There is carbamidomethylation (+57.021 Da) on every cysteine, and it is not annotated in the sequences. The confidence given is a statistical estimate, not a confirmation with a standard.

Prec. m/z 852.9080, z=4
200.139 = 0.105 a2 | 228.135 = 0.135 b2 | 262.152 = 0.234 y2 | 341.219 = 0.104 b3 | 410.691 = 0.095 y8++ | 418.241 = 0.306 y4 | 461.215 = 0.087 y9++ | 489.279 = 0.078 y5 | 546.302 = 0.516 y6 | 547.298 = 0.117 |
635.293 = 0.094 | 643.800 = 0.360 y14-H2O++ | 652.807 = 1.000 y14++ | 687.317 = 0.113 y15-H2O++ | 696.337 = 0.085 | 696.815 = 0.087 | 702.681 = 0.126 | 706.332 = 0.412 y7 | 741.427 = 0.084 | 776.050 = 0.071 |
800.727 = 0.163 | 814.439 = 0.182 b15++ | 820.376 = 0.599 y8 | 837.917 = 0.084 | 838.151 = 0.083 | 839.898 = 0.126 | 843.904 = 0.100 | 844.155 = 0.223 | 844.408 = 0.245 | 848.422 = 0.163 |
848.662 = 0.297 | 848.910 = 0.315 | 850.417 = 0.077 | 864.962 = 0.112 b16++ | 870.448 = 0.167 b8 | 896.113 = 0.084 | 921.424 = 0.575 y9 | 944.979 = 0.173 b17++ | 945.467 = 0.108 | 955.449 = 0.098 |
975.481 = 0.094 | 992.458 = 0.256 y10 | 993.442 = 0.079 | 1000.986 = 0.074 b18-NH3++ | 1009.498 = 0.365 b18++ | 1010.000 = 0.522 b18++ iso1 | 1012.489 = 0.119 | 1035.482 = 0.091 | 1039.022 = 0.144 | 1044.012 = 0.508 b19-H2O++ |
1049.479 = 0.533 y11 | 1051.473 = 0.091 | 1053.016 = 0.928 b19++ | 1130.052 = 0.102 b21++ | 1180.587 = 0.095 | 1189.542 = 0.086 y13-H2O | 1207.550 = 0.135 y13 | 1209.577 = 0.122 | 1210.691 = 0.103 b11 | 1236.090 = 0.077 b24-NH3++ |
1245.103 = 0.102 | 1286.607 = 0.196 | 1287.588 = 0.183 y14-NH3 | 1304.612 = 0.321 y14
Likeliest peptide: NLLTSHGFKLVNGVM(+15.99)TCESPGTGATNCGAGVSR
Certainty: 0.99
Could also be: n/a
Mods: oxidation on M15
Molecular formula: C140H230N44O49S3
Backbone bonds with an ion: 20 of 32
Species: Ferrimicrobium acidiphilum

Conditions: The sample was taken from Ferrimicrobium acidiphilum DSM 19497. Sample conditions: strain: DSM 19497; material: cells. Protein digestion was performed with trypsin. The spectra come from Orbitrap Fusion, and fragmentation was by HCD.